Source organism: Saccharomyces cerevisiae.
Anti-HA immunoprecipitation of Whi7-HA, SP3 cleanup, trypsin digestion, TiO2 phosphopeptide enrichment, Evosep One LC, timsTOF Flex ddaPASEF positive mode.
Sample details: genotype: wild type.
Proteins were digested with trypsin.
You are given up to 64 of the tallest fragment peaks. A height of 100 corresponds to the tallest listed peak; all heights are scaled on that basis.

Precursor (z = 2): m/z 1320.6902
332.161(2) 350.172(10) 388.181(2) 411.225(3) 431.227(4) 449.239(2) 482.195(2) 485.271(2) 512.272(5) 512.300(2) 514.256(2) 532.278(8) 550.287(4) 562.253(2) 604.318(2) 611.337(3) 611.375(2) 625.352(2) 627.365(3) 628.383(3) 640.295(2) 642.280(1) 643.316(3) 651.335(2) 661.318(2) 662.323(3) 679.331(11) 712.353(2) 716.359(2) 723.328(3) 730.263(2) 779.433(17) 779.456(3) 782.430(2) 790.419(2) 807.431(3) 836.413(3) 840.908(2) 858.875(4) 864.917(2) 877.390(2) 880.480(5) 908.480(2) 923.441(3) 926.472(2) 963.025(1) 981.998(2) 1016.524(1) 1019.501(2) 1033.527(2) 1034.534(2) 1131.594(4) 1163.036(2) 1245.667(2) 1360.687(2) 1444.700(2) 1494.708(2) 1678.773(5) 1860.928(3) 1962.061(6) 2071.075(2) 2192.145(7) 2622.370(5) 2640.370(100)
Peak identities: 411.225 is y3, 512.272 is y4, 611.337 is y5, 779.433 is y7, 880.480 is y8, 1962.061 is y18, 2192.145 is y20, 350.172 is b3, 449.239 is b4, 550.287 is b5, 679.331 is b6, 807.431 is b7, 1033.527 is b9, 1245.667 is b11, 1360.687 is b12, 716.359 is b13^2, 908.480 is y17-H2O^2, 332.161 is b3-H2O, 431.227 is b4-H2O, 532.278 is b5-H2O, 661.318 is b6-H2O, 651.335 is a6, 2640.370 is prec, 1034.534 is b9 M+1
Sequence: TFTVTEKPEVIDASELTPAVTTYK (prob. 99%)
Monoisotopic mass: 2639.3582 Da
Precursor error: +2.9 ppm
Intensity explained: 69%
Source protein: Immunoglobulin G-binding protein G (spg, P06654)
Organism: Streptococcus sp.